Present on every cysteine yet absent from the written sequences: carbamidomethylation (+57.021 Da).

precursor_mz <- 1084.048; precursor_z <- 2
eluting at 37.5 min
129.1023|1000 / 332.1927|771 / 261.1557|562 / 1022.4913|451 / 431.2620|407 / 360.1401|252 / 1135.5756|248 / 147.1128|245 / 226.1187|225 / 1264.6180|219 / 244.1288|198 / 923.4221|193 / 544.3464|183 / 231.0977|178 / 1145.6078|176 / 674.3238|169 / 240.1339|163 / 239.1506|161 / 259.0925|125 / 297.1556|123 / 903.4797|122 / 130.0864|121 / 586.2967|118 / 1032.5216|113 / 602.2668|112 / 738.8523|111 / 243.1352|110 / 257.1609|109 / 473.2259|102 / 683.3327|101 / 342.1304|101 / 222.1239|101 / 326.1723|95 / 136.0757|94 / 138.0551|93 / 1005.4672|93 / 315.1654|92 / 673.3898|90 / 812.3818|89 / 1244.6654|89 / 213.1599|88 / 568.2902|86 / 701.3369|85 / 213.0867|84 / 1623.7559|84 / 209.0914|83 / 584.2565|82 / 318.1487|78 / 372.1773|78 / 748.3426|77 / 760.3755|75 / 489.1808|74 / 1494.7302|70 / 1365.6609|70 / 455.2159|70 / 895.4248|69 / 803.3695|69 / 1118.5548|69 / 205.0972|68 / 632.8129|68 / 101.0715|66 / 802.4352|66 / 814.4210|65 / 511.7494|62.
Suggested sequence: KQGGSQSSYVLQ[Deamidated]TEELVANK
ID confidence: very high, 99%
Molecular formula: C92H151N25O35
Calculated monoisotopic mass: 2166.0804 Da
Explained intensity: 84%
Backbone bonds with an ion: 13 of 19
From protein: Semenogelin-1 (SEMG1, P04279)
Protein positions: 186-205
Taxon: Homo sapiens
Neutral mass: 2166.081 Da
Order not fixed by the main ion series: K1-Q2, G3-Q6, S7-Y9
Labelled peaks:
* 101.0715 = Q immonium
* 129.1023 = y1-H2O
* 130.0864 = y1-NH3
* 136.0757 = Y immonium
* 147.1128 = y1
* 213.0867 = internal-Q[Deamidated]T-H2O
* 213.1599 = internal-VL
* 231.0977 = internal-Q[Deamidated]T
* 239.1506 = b2-H2O
* 240.1339 = b2-NH3
* 243.1352 = internal-LQ[Deamidated]
* 244.1288 = y2-NH3
* 257.1609 = b2
* 259.0925 = internal-EE
* 261.1557 = y2
* 297.1556 = b3-NH3
* 315.1654 = y3-NH3
* 332.1927 = y3
* 342.1304 = internal-Q[Deamidated]TE-H2O
* 360.1401 = internal-Q[Deamidated]TE
* 372.1773 = internal-EEL
* 431.2620 = y4
* 473.2259 = internal-LQ[Deamidated]TE
* 489.1808 = internal-Q[Deamidated]TEE
* 511.7494 = b10^2+
* 544.3464 = y5
* 568.2902 = b11^2+
* 586.2967 = b6
* 632.8129 = b12^2+
* 673.3898 = y6
* 683.3327 = b13^2+
* 738.8523 = b14-H2O^2+
* 802.4352 = y7
* 803.3695 = b15-H2O^2+
* 812.3818 = b15^2+
* 895.4248 = a9
* 903.4797 = y8
* 923.4221 = b9
* 1005.4672 = b10-NH3
* 1022.4913 = b10
* 1032.5216 = y9
* 1118.5548 = b11-NH3
* 1135.5756 = b11
* 1145.6078 = y10
* 1244.6654 = y11
* 1264.6180 = b12
* 1365.6609 = b13
* 1623.7559 = b15

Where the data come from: Taxonomy: Homo sapiens. Digestion enzyme: trypsin. Acquired with HCD fragmentation.